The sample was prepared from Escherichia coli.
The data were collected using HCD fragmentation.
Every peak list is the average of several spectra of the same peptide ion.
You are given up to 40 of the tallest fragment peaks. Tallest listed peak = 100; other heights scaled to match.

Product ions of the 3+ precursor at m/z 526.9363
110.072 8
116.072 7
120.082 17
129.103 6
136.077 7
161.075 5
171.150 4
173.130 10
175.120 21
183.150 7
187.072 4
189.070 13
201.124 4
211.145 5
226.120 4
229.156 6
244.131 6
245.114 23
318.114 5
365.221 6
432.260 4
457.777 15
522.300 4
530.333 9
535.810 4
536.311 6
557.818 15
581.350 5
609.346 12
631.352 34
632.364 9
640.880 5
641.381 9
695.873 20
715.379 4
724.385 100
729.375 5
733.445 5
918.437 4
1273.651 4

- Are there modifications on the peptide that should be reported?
  No, nothing to report.

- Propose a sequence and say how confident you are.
  - MGEFAELRDLLER: 99%

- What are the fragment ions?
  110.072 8 unknown
116.072 7 unknown
120.082 17 immonium F
129.103 6 unknown
136.077 7 unknown
161.075 5 a2
171.150 4 unknown
173.130 10 unknown
175.120 21 y1
183.150 7 unknown
187.072 4 internal-GE
189.070 13 b2
201.124 4 unknown
211.145 5 unknown
226.120 4 unknown
229.156 6 unknown
244.131 6 unknown
245.114 23 unknown
318.114 5 b3
365.221 6 unknown
432.260 4 unknown
457.777 15 y7++
522.300 4 y8++
530.333 9 y4
535.810 4 unknown
536.311 6 unknown
557.818 15 y9++
581.350 5 unknown
609.346 12 unknown
631.352 34 y10++
632.364 9 unknown
640.880 5 unknown
641.381 9 unknown
695.873 20 y11++
715.379 4 y12-H2O++
724.385 100 y12++
729.375 5 unknown
733.445 5 unknown
918.437 4 unknown
1273.651 4 unknown

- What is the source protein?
  DNA mismatch repair protein MutS (mutS, P23909), residues 397 to 409.